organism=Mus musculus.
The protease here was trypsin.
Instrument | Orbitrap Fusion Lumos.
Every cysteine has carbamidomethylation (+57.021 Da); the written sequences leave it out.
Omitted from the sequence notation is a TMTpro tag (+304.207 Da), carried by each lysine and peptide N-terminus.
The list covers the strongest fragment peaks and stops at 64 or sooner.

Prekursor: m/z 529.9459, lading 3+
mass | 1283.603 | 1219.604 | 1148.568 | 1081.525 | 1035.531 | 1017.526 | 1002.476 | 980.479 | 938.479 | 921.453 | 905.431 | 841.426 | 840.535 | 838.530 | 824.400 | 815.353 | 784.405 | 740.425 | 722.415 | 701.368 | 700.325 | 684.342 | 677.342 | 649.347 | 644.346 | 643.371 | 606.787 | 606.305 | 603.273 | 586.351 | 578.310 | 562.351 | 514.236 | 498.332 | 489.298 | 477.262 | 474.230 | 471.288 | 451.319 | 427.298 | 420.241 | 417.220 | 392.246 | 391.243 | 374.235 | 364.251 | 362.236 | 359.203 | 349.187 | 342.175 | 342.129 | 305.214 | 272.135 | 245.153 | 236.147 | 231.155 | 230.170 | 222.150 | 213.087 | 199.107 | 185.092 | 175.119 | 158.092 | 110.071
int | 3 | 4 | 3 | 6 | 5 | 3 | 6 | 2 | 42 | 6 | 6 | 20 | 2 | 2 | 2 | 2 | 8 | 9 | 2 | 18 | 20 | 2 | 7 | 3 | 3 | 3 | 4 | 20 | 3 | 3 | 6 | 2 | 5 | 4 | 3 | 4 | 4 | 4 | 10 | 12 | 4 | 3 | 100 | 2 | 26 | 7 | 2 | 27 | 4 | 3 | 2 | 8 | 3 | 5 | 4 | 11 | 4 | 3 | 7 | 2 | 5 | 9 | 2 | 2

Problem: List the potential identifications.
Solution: SPPPGM[Oxidation]GLNQNR
Assignment confidence: 99%
Lower-ranked matches: n/a

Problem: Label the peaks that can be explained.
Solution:
158.092: y1-17
175.119: y1
272.135: y2-17
305.214: whole tag
349.187: int(PPPG)
364.251: a1
392.246: b1
417.220: y3
471.288: b2-18
489.298: b2
514.236: y4-17
586.351: b3
644.346: y5
684.342: y6-17
701.368: y6
722.415: b5-18
740.425: b5
784.405: y7-64
841.426: y8-64
905.431: y8
938.479: y9-64
1002.476: y9
1035.531: y10-64

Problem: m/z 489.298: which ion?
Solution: Ion: b2. m/z: 489.298. Corresponds to the first 2 residues (SP), charge 1+.

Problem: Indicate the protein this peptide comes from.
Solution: Splicing factor, proline- and glutamine-rich (Sfpq, Q8VIJ6), residues 33 to 44.

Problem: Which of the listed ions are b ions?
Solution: b1, b2, b3 and b5.